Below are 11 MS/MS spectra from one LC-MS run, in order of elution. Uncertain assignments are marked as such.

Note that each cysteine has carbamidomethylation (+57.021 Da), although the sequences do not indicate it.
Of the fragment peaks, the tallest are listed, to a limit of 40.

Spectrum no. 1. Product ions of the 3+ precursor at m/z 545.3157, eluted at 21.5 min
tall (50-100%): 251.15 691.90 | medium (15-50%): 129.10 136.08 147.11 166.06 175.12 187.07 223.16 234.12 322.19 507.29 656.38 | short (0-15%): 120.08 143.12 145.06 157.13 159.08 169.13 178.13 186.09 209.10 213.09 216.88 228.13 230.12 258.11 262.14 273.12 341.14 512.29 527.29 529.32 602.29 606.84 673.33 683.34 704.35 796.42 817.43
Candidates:
* LHAVNATVQAVPTRR with an M+1 precursor, probable
Mods: none; Monoisotopic mass: 1631.9220 Da; Matched intensity: 44%; Stretches of unproven order: N5-V11, P12-R14
Explained peaks:
175.12 → y1 +R
529.32 → y4 +PTR
606.84 → y11^2+
656.38 → y12^2+ +V
691.90 → y13^2+ +A
507.29 → y14^3+ +H
251.15 → b2 +LH
322.19 → b3 +A
512.29 → y4-NH3
223.16 → a2

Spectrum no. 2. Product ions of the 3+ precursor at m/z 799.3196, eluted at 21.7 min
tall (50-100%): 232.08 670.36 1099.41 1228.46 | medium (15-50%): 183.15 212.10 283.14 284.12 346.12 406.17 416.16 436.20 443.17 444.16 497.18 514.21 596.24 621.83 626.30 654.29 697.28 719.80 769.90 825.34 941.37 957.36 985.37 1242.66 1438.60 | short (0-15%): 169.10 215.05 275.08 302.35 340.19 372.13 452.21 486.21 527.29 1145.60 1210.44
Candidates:
* ACNPAPADCPIENCQTCSSDK with an M+1 precursor, secure
Mods: only the fixed ones; Monoisotopic mass: 2393.9345 Da; Matched intensity: 70%; Stretches of unproven order: A1-C2, P6-C9, P10-I11, S18-K21
Explained peaks:
436.20 → y4
596.24 → y5 +C
697.28 → y6 +T
825.34 → y7 +Q
985.37 → y8 +C
1099.41 → y9 +N
1228.46 → y10 +E
1438.60 → y12 +PI
719.80 → y12^2+
941.37 → y16^2+
232.08 → b2 +AC
346.12 → b3 +N
443.17 → b4 +P
514.21 → b5 +A
957.36 → b9
1210.44 → y10-H2O
497.18 → b5-NH3
169.10 → int. PA
212.10 → int. NP
275.08 → int. CN
283.14 → int. NPA
284.12 → int. PAD
340.19 → int. PIE
372.13 → int. CNP
444.16 → int. PADC
452.21 → int. PAPAD
654.29 → int. PADCPI

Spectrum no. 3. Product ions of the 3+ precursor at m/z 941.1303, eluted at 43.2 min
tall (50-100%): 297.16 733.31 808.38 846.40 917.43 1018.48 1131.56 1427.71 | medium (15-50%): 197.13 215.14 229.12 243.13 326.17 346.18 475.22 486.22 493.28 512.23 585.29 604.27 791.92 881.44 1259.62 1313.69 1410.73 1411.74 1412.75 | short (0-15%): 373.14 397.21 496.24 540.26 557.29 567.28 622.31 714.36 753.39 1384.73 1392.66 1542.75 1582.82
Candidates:
* ELVDGAPAQPVEADPAQLTALEEENGR with an M+2 precursor, secure
Mods: none; Monoisotopic mass: 2818.3621 Da; Matched intensity: 79%; Stretches of unproven order: E1-L2, V3-A6, P7-Q9, P10-A13, P15-A16, N25-R27
Explained peaks:
346.18 → y3 +NGR
475.22 → y4 +E
604.27 → y5 +E
733.31 → y6 +E
846.40 → y7 +L
917.43 → y8 +A
1018.48 → y9 +T
1131.56 → y10 +L
1259.62 → y11 +Q
1427.71 → y13 +PA
714.36 → y13^2+
1542.75 → y14 +D
243.13 → b2 +EL
585.29 → b6
881.44 → b9 +PAQ
1392.66 → b14
496.24 → b5-H2O
567.28 → b6-H2O
215.14 → a2
557.29 → a6
197.13 → int. PV
229.12 → int. VE
297.16 → int. PAQ
326.17 → int. PVE
373.14 → int. EEN
493.28 → int. PAQPV
512.23 → int. PVEAD

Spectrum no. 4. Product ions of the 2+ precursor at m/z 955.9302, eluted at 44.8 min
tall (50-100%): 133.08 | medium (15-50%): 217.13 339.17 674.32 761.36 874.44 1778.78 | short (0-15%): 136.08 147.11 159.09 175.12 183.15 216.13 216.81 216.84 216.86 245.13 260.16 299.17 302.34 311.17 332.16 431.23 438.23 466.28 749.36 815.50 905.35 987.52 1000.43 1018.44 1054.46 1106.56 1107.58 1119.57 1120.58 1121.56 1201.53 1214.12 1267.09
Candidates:
* ALNLCHFFTCGADEVR with an M+1 precursor, outside chance
* ALN(deam)LCHFFTCGADEVR, outside chance
Explained peaks, assuming the first:
175.12 → y1 +R
1054.46 → y9
1201.53 → y10 +F
299.17 → b3 +ALN

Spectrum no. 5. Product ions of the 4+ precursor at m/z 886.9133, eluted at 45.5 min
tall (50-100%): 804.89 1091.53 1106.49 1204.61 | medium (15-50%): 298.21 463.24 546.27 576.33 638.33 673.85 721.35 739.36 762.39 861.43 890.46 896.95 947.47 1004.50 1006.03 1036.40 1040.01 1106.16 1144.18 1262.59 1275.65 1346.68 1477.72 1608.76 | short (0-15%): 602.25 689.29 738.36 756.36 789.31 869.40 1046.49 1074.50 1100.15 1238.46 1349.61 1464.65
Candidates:
* ILAYTEHSMTDSDGQTAIMMAALSNQGEICKR with an M+2 precursor, secure
Mods: only the fixed ones; Monoisotopic mass: 3541.6310 Da; Matched intensity: 81%; Stretches of unproven order: Y4-M9, T10-S12, G14-Q15, G27-E28, C30-R32
Explained peaks:
463.24 → y3 +CKR
576.33 → y4 +I
762.39 → y6 +GE
890.46 → y7 +Q
1004.50 → y8 +N
1091.53 → y9 +S
546.27 → y9^2+
1204.61 → y10 +L
1275.65 → y11 +A
638.33 → y11^2+
1346.68 → y12 +A
673.85 → y12^2+
1477.72 → y13 +M
739.36 → y13^2+
1608.76 → y14 +M
804.89 → y14^2+
861.43 → y15^2+ +I
896.95 → y16^2+ +A
947.47 → y17^2+ +T
1040.01 → y19^2+ +GQ
1106.16 → y30^3+
298.21 → b3 +ILA
1046.49 → b9
1349.61 → b12 +TDS
1074.50 → y9-NH3
1106.49 → y30^3+ isotope

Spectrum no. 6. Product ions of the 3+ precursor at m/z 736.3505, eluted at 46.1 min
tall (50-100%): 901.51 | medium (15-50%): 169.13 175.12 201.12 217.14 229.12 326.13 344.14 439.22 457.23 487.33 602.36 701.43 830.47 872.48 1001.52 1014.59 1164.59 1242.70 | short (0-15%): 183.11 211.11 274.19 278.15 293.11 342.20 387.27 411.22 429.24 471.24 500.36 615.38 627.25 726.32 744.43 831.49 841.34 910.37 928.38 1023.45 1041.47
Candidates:
* THCDLVDSIYEQEDLIVR with an M+2 precursor, probable
Mods: only the fixed ones; Monoisotopic mass: 2204.0419 Da; Matched intensity: 27%; Protein: Kinesin-like protein (QR46_1315, A0A132NX47); Stretches of unproven order: T1-L5, Q12-E13
Explained peaks:
175.12 → y1 +R
274.19 → y2 +V
387.27 → y3 +I
500.36 → y4 +L
615.38 → y5 +D
872.48 → y7 +QE
1001.52 → y8 +E
1164.59 → y9 +Y
627.25 → b5
726.32 → b6 +V
841.34 → b7 +D
928.38 → b8 +S
1041.47 → b9 +I
910.37 → b8-H2O
1023.45 → b9-H2O
342.20 → int. DLI
471.24 → int. EDLI

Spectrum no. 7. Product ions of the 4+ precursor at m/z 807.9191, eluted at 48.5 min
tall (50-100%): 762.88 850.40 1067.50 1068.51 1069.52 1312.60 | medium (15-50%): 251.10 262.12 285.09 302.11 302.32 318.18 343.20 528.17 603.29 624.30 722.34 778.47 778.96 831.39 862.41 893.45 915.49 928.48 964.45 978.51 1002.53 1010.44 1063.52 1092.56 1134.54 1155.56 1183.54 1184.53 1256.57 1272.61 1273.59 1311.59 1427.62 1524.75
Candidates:
* KNGLINSETESVVAFLPVGHAVNPEYGQTR with an M+2 precursor, probable
Mods: none; Monoisotopic mass: 3225.6418 Da; Matched intensity: 40%; Stretches of unproven order: K1-V13, A14-L16, P17-G19, P24-E25, Y26-R30
Explained peaks:
624.30 → y5
850.40 → y7 +PE
964.45 → y8 +N
1063.52 → y9 +V
1134.54 → y10 +A
1524.75 → y14
762.88 → y14^2+
928.48 → y17^2+ +AFL
978.51 → b19^2+
1311.59 → y12-NH3
1069.52 → b10-NH3
1155.56 → b11-H2O
318.18 → int. VAF
1312.60 → y12-NH3 isotope

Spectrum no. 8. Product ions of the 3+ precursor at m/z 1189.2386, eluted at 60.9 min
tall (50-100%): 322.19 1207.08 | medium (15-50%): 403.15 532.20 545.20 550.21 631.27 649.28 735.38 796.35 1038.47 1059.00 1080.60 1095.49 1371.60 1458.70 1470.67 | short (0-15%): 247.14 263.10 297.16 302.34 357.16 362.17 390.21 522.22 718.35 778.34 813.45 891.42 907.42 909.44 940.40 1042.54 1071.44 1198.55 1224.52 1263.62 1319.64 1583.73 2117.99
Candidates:
* SAEDFVFLEIPAGAPNGHQLVFEGMGDQGLDFR with an M+2 precursor, secure
Mods: none; Monoisotopic mass: 3562.6827 Da; Matched intensity: 80%; Stretches of unproven order: S1-D4, P11-A12, G13-A14, P15-Q19, G26-D27, Q28-D31, F32-R33
Explained peaks:
322.19 → y2 +FR
735.38 → y6
907.42 → y8 +GD
1095.49 → y10 +GM
1224.52 → y11 +E
1371.60 → y12 +F
1470.67 → y13 +V
1583.73 → y14 +L
1059.00 → y19^2+
1207.08 → y23^2+
403.15 → b4
550.21 → b5 +F
649.28 → b6 +V
796.35 → b7 +F
909.44 → b8 +L
1038.47 → b9 +E
1319.64 → b12 +IPA
1263.62 → b24^2+
718.35 → y6-NH3
1198.55 → y23-NH3^2+
532.20 → b5-H2O
631.27 → b6-H2O
778.34 → b7-H2O
891.42 → b8-H2O
522.22 → a5
247.14 → int. FV
263.10 → int. DF
297.16 → int. PAGA
362.17 → int. DFV
390.21 → int. FLE

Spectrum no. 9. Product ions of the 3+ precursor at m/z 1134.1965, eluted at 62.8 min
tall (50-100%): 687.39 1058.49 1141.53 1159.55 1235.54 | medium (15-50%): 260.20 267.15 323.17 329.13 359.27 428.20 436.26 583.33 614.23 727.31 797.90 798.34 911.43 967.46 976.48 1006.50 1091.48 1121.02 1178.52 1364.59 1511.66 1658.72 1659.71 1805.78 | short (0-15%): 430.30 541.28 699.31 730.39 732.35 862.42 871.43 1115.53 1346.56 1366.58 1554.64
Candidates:
* MSEEHIALFTPPQLFFFEGSDCEPCAVLK with an M+1 precursor, secure
Mods: only the fixed ones; Monoisotopic mass: 3398.5662 Da; Matched intensity: 88%; Protein: Thioredoxin domain-containing protein (QR46_0085, A0A132P0U6); Stretches of unproven order: M1-H5, P11-L14, D21-E23, P24-C25, L28-K29
Explained peaks:
260.20 → y2 +LK
359.27 → y3 +V
430.30 → y4 +A
687.39 → y6 +PC
1091.48 → y9 +DCE
1178.52 → y10 +S
1235.54 → y11 +G
1364.59 → y12 +E
1511.66 → y13 +F
1658.72 → y14 +F
1805.78 → y15 +F
1121.02 → y19^2+
614.23 → b5
727.31 → b6 +I
798.34 → b7 +A
911.43 → b8 +L
1058.49 → b9 +F
1159.55 → b10 +T
797.90 → b14^2+
871.43 → b15^2+ +F
1346.56 → y12-H2O
1141.53 → b10-H2O
732.35 → b13-H2O^2+
862.42 → b15-H2O^2+
699.31 → a6
323.17 → int. PPQ
329.13 → int. PCA
428.20 → int. PCAV
436.26 → int. PPQL
541.28 → int. PCAVL
583.33 → int. PPQLF

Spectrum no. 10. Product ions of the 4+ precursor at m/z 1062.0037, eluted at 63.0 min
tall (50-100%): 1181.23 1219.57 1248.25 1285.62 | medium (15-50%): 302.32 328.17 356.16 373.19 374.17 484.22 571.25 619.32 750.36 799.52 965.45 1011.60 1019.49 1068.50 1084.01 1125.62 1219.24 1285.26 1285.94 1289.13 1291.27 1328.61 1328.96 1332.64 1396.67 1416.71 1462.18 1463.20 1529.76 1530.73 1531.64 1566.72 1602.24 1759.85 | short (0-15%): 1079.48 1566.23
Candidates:
* EMLQSNPELAAHMQSPEAIEMFTELMCNPDKLQAALR with an M+1 precursor, probable
* EMLQSN(deam)PELAAHMQSPEAIEMFTELMCNPDKLQAALR, outside chance
Mods: only the fixed ones; Monoisotopic mass: 4242.9880 Da; Matched intensity: 65%; Stretches of unproven order: E1-M2, P7-A10, P16-I19, M21-F22, T23-E24, M26-C27, P29-D30, K31-R37
Explained peaks, assuming the first:
799.52 → y7
1011.60 → y9 +PD
1125.62 → y10 +N
1416.71 → y12 +MC
1529.76 → y13 +L
1759.85 → y15 +TE
1019.49 → y17^2+ +MF
1084.01 → y18^2+ +E
1289.13 → y22^2+
1332.64 → y23^2+ +S
1396.67 → y24^2+ +Q
1462.18 → y25^2+ +M
1530.73 → y26^2+ +H
1566.23 → y27^2+ +A
1181.23 → y31^3+
1219.24 → y32^3+ +N
1248.25 → y33^3+ +S
1328.61 → y35^3+ +LQ
374.17 → b3 +EML
356.16 → b3-H2O
484.22 → b4-H2O
571.25 → b5-H2O
373.19 → int. MLQ
1219.57 → y32^3+ isotope

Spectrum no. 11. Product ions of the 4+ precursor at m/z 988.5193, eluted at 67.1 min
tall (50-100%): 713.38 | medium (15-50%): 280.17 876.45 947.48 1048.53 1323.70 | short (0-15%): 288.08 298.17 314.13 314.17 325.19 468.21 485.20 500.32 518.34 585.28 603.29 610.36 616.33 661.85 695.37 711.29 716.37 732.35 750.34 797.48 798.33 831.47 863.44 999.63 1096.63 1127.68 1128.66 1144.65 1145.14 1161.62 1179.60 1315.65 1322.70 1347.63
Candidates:
* LEALSAMFPTDGNPESPPPLLPVTLAQLTAYPPSADVK with an M+3 precursor, probable
Mods: none; Monoisotopic mass: 3947.0278 Da; Matched intensity: 67%; Stretches of unproven order: L1-A3, L4-M7, P9-N13, P14-S16, P17-Q27, P33-K38
Explained peaks:
616.33 → y6
713.38 → y7 +P
876.45 → y8 +Y
947.48 → y9 +A
1048.53 → y10 +T
1161.62 → y11 +L
1144.65 → y22^2+
314.17 → b3 +LEA
716.37 → b7
863.44 → b8 +F
1347.63 → b13
695.37 → y7-H2O
280.17 → int. PVT-H2O
298.17 → int. PVT
314.13 → int. PTD
468.21 → int. PPSAD
485.20 → int. PTDGN
518.34 → int. PPPLL
610.36 → int. PVTLAQ

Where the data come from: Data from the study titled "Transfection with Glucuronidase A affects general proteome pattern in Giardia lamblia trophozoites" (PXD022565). The sample under study is from Giardia duodenalis assemblage B. Trophozoite pellets lysed in 8 M urea, reduced, alkylated, acetone precipitated, trypsin digested; 500 ng injected in triplicate on EASY-nLC 1000 C18 60 min gradient, Q Exactive HF, top-15 data-dependent acquisition. The sample: strain: WBC6; material: trophozoites; genotype: wild type (untransfected); medium: modified TYI-S-33. Cleaved with trypsin. Spectra were recorded on Q Exactive HF using HCD fragmentation.